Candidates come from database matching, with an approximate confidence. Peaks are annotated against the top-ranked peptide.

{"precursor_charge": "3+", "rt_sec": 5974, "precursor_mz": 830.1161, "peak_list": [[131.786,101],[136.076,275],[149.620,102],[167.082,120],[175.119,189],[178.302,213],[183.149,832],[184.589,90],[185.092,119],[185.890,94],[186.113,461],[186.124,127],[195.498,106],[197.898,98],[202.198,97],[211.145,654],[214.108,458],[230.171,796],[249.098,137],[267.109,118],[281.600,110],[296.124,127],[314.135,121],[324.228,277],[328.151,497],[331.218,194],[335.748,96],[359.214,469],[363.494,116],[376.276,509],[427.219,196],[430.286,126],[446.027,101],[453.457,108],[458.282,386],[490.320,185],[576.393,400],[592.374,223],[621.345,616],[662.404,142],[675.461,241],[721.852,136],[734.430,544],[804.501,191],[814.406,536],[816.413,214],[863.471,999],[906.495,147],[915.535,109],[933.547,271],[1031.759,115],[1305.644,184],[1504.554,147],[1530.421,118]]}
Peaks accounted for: [(376.28, "y1 +K(+229.16)"), (576.39, "y3 +SL"), (675.46, "y4 +V"), (804.50, "y5 +E"), (933.55, "y6 +E"), (359.21, "b1 +(+229.16)-E"), (458.28, "b2 +V"), (621.35, "b3 +Y"), (734.43, "b4 +L"), (863.47, "b5 +E"), (1305.64, "b9"), (721.85, "b10++ +H"), (915.54, "y6-H2O"), (331.22, "a1"), (430.29, "a2"), (296.12, "internal EPS-H2O"), (314.14, "internal EPS"), (427.22, "internal LEPS"), (136.08, "immonium Y"), (230.17, "tag ion")]
Call: (+229.16)-EVYLEPSEEHIEEVSLK(+229.16)
ID confidence: 99%
Lower-ranked matches: n/a
Theoretical neutral mass: 2487.3150 Da; Precursor error: +4.6 ppm; Bonds covered: 12 of 16; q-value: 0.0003; From protein: Laminin subunit alpha-2 (Lama2, Q60675); Location: 636-652

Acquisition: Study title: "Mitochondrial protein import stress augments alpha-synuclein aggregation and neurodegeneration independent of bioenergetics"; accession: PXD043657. Taxonomy: Mus musculus. Sample details: material: spinal cord, Triton X-100 insoluble fraction; extract: 0.5% Triton X-100 insoluble fraction. Proteins were cut into peptides with trypsin. The instrument in this experiment was Orbitrap Fusion Lumos.